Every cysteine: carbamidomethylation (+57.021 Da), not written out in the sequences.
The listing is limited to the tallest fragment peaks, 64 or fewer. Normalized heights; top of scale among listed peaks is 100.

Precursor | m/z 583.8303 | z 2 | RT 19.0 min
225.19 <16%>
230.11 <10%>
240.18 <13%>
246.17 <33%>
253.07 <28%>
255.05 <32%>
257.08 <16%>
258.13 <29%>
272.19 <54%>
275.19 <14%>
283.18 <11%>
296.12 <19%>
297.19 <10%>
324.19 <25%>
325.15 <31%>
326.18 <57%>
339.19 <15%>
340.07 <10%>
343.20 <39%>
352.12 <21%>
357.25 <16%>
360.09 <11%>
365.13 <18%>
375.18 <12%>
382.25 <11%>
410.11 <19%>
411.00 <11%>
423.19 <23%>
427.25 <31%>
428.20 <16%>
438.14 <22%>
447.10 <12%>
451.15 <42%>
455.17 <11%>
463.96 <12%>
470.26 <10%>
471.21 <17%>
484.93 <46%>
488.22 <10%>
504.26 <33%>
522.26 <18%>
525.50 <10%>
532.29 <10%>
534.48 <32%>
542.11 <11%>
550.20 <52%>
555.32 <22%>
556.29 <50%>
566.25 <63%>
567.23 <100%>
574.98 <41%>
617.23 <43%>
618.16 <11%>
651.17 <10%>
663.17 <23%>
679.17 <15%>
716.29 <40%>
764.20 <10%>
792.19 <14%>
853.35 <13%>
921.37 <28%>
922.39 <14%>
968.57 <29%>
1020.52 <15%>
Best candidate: VVDHVITQQK
ID confidence: 0.99
PTMs: none; Chemical formula: C51H87N15O16; Mass error: +0.4 ppm; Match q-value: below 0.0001; Species: Bacillus subtilis; Order not shown by the fragments: none
Fragment matches: b5 550.20 | y8²⁺ 484.93 | y5 617.23 | b4 451.15 | p-H2O²⁺ 574.98 | y6 716.29 | y4 504.26 | y9²⁺ 534.48 | y7²⁺ 427.25 | y2-NH3 258.13 | y8 968.57 | b6 663.17 | a4 423.19 | b3-H2O 296.12 | y2-H2O 257.08 | b9 1020.52 | y2 275.19 | y7 853.35 | y5 isotope 618.16 | b5-H2O 532.29 | b7 764.20

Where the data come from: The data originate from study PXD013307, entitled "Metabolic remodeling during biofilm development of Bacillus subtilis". Sample from Bacillus subtilis subsp. subtilis NCIB 3610 = ATCC 6051 = DSM 10. Recorded for this sample: strain: NCIB 3610; material: pellicle biofilm cells; time: 32 h. The digesting enzyme was trypsin. Method used for fragmentation: HCD. The fragment scans are low resolution (about ±0.5 m/z).